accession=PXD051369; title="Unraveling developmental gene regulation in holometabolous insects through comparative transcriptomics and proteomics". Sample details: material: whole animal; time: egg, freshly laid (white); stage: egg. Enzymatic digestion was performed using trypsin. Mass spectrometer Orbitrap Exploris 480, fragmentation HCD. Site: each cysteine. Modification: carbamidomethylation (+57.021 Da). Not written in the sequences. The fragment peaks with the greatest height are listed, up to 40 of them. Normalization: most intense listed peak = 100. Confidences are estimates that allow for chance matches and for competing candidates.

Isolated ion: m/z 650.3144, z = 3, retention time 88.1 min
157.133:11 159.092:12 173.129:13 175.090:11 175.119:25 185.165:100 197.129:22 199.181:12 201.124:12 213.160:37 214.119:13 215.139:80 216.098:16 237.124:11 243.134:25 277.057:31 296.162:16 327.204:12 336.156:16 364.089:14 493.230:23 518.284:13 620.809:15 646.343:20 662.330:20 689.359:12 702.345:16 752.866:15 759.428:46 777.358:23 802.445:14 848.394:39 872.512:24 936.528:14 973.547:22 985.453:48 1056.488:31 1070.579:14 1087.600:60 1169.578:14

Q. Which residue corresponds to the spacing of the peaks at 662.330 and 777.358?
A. The distance between the peaks is 115.028, which fits the residue mass of aspartate (D), 115.027.

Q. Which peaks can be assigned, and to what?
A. {"175.119": "y_1", "662.330": "y_6", "777.358": "y_7", "848.394": "y_8", "985.453": "y_9", "493.230": "y_9(2+)", "1056.488": "y_10", "1169.578": "y_11", "620.809": "y_12(2+)", "702.345": "y_13(2+)", "752.866": "y_14(2+)", "243.134": "b_2", "296.162": "b_3-H2O", "215.139": "a_2", "336.156": "TYA internal"}

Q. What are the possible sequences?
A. ELAMTYALAHADMASPTR [99%]

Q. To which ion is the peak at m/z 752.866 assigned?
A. Peak m/z 752.866 -> y_14(2+): the last 14 residues (TYALAHADMASPTR), charge 2+.

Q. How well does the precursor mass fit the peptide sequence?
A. Theory gives m/z 650.3134; the error is then +1.6 ppm.

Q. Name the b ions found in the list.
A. b2.

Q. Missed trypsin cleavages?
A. The peptide contains none.